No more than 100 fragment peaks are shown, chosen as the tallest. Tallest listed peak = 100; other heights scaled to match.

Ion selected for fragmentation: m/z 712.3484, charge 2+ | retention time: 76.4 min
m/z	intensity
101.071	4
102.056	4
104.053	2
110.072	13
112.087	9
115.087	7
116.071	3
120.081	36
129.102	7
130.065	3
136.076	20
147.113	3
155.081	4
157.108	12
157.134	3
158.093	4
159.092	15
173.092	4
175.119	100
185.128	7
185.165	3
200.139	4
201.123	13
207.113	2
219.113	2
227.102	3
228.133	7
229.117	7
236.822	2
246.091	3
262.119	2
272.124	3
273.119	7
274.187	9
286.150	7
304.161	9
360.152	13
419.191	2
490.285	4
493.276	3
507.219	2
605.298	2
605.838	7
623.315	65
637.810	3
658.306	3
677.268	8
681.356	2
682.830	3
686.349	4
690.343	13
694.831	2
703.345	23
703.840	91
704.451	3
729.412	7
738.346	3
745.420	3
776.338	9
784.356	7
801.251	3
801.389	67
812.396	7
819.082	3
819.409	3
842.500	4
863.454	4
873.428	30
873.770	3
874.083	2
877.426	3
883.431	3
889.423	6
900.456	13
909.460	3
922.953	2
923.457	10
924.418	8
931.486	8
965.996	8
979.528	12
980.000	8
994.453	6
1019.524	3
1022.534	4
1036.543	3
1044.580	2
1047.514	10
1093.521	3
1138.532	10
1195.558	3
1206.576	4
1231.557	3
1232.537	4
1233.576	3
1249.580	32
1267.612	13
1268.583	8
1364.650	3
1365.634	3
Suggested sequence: RETIWDVFSDR (prob. 0.99)
Modified residues: none
Monoisotopic mass: 1422.6892 Da
Error: -4.9 ppm
Cleavages seen: 8 of 10
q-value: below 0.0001
Species: Paracoccus denitrificans
Order taken from the database: T3-I4, S9-D10
Peak identities:
Imm-E: 102.06
Imm-R-NH3: 112.09
Imm-F: 120.08
y1-H2O+: 157.11
y1-NH3+: 158.09
Imm-W: 159.09
y1+: 175.12
y2-NH3+: 273.12
b2+: 286.15
y3-NH3+: 360.15
y4-NH3+: 507.22
y5-H2O+: 605.30
y5+: 623.32
b5+: 686.35
precursor-H2O++: 703.35
precursor-NH3++: 703.84
y6+: 738.35
b6-NH3+: 784.36
b6+: 801.39
b7-NH3+: 883.43
b7+: 900.46
y7+: 924.42
a8+: 1019.52
b8+: 1047.51
y9+: 1138.53
b10-H2O+: 1231.56
b10-NH3+: 1232.54
b10+: 1249.58
y10+: 1267.61

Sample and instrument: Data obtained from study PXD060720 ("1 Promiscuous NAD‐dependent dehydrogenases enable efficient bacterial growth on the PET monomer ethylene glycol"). Sample source (organism): Paracoccus denitrificans SD1. Digestion enzyme: trypsin. Which instrument and fragmentation? Orbitrap Exploris 480 and HCD.